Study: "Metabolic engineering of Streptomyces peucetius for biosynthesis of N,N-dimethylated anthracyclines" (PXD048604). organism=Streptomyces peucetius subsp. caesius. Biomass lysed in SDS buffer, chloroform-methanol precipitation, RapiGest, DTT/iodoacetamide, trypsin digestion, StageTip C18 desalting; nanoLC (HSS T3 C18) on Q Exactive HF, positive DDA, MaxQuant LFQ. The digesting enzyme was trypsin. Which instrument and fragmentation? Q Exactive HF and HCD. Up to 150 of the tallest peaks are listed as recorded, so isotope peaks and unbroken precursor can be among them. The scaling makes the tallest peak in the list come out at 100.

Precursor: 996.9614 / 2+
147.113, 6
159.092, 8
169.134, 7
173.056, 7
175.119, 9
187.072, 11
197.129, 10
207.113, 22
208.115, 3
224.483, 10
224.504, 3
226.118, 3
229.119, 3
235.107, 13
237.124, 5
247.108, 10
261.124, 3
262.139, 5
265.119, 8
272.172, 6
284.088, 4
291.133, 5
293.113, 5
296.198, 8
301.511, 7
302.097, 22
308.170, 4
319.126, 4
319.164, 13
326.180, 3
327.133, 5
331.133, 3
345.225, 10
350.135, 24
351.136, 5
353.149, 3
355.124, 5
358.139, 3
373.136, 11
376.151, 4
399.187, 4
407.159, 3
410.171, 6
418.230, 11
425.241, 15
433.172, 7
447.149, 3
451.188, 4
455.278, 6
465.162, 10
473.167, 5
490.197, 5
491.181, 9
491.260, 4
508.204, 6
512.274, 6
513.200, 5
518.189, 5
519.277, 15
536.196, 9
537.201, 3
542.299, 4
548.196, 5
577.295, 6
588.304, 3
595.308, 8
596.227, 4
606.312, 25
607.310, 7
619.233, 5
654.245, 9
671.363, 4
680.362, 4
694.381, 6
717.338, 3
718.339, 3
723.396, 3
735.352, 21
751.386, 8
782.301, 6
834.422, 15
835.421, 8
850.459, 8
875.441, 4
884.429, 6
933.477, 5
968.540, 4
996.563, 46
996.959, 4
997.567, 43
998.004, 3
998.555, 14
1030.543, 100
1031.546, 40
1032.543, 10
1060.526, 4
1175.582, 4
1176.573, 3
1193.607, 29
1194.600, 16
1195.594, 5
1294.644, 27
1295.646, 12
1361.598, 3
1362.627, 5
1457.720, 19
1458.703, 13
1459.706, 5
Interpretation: YADGEYTYPVVESTVGDK
ID confidence: 99%
Chemical formula: C89H129N19O33 | Calculated mass: 1991.9000 Da | Share of listed intensity explained: 60% | From protein: Citrate synthase (OGH68_12335, A0ABY6I8L1) | Residues: 10-27 | Taxon: Streptomyces peucetius | Order taken from the database: Y1-A2, P9-V10
Annotated peaks: 147.113 -> y1, 169.134 -> internal-PV-CO, 173.056 -> internal-DG, 187.072 -> internal-AD, 197.129 -> internal-PV, 207.113 -> a2, 208.115 -> a2 isotope, 229.119 -> internal-VE, 235.107 -> b2, 237.124 -> internal-YT-CO, 247.108 -> internal-YT-H2O, 261.124 -> internal-YP, 262.139 -> y2, 265.119 -> internal-YT, 284.088 -> internal-DGE-H2O, 293.113 -> internal-EY, 296.198 -> internal-PVV, 302.097 -> internal-DGE, 319.164 -> y3, 350.135 -> b3, 351.136 -> b3 isotope, 373.136 -> internal-ADGE, 407.159 -> b4, 418.230 -> y4, 425.241 -> internal-PVVE, 465.162 -> internal-DGEY, 508.204 -> a5, 512.274 -> internal-PVVES, 518.189 -> b5-H2O, 519.277 -> y5, 536.196 -> b5, 537.201 -> b5 isotope, 588.304 -> y6-H2O, 606.312 -> y6, 607.310 -> y6 isotope, 717.338 -> y7-H2O, 718.339 -> y7-H2O isotope, 735.352 -> y7, 782.301 -> b7-H2O, 834.422 -> y8, 835.421 -> y8 isotope, 996.959 -> p++, 1030.543 -> y10, 1031.546 -> y10 isotope, 1032.543 -> y10 2nd isotope, 1193.607 -> y11, 1294.644 -> y12, 1295.646 -> y12 isotope, 1457.720 -> y13